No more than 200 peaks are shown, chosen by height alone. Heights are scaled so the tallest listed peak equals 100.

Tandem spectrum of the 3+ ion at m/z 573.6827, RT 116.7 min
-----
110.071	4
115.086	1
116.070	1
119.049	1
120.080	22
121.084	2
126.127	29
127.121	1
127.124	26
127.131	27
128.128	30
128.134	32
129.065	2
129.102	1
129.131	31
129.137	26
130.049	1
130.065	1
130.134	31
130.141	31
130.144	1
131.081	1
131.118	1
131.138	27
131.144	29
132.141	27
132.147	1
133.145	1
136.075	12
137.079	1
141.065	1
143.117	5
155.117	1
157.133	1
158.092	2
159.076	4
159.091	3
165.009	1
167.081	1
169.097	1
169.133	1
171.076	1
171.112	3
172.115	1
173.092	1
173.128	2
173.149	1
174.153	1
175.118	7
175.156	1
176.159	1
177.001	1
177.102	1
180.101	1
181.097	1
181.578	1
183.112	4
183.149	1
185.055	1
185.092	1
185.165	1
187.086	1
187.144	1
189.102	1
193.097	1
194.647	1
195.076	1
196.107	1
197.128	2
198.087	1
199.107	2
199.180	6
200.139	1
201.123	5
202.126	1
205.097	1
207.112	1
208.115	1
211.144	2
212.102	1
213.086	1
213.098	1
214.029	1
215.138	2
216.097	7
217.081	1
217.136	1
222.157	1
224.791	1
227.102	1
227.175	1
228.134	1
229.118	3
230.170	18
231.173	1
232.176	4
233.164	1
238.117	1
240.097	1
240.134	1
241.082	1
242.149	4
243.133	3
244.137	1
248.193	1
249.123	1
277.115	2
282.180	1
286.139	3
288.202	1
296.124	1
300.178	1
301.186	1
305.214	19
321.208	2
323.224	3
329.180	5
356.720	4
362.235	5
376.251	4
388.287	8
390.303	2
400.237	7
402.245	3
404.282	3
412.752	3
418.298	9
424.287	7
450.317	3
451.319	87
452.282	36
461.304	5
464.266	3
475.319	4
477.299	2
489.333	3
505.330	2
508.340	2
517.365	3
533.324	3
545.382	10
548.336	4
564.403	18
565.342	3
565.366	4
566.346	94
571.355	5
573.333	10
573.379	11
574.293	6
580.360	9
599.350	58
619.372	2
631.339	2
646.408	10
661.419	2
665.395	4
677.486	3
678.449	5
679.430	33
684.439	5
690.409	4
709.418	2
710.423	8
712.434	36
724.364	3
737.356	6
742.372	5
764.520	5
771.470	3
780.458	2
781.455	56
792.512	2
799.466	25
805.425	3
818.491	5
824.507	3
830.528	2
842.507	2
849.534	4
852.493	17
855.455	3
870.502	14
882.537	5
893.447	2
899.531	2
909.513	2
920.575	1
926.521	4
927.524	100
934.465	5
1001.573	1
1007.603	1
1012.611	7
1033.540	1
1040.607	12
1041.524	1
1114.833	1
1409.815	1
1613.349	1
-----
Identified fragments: 451.319 y1 | 566.346 y2 | 679.430 y3 | 792.512 y4 | 849.534 y5 | 920.575 y6 | 1007.603 y7 | 452.282 b1 | 599.350 b2 | 712.434 b3 | 799.466 b4 | 870.502 b5 | 927.524 b6 | 1040.607 b7 | 548.336 y2-18 | 661.419 y3-18 | 781.455 b4-18 | 852.493 b5-18 | 909.513 b6-18 | 424.287 a1 | 571.355 a2 | 684.439 a3 | 771.470 a4 | 842.507 a5 | 899.531 a6 | 1012.611 a7 | 129.065 internal-AG | 131.081 internal-SA-28 | 141.065 internal-SA-18 | 143.117 internal-GL-28 | 159.076 internal-SA | 171.112 internal-GL | 173.128 internal-LS-28 | 183.112 internal-LS-18 | 198.087 internal-SAG-18 | 199.180 internal-LI-28 | 201.123 internal-LS | 216.097 internal-SAG | 227.175 internal-LI | 229.118 internal-ID | 242.149 internal-AGL | 329.180 internal-LSAG | 120.080 imm(F) | 305.214 whole tag | 126.127 reporter | 127.121 reporter | 127.124 reporter | 127.131 reporter | 128.128 reporter | 128.134 reporter | 129.131 reporter | 129.137 reporter | 130.134 reporter | 130.141 reporter | 130.144 reporter | 131.138 reporter | 131.144 reporter | 132.141 reporter | 132.147 reporter | 133.145 reporter | 121.084 imm(F) M+1 | 172.115 internal-GL M+1 | 202.126 internal-LS M+1
Peptide call: (+304.21)-FFLSAGLIDK(+304.21) 0.99
Mods: a TMTpro tag on the N-terminus and a TMTpro tag on K10 | Chemical formula: C70[13C]14H133N13[15N]4O20 | Intensity explained: 74% | Bonds covered: 9 of 9 | Protein's organism: Mus musculus

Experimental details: Origin (species): Mus musculus. Experimental condition: material: chondrocytes; extract: total protein (unenriched); fraction: 02. Cleavage enzyme: trypsin. Instrument: Orbitrap Fusion Lumos.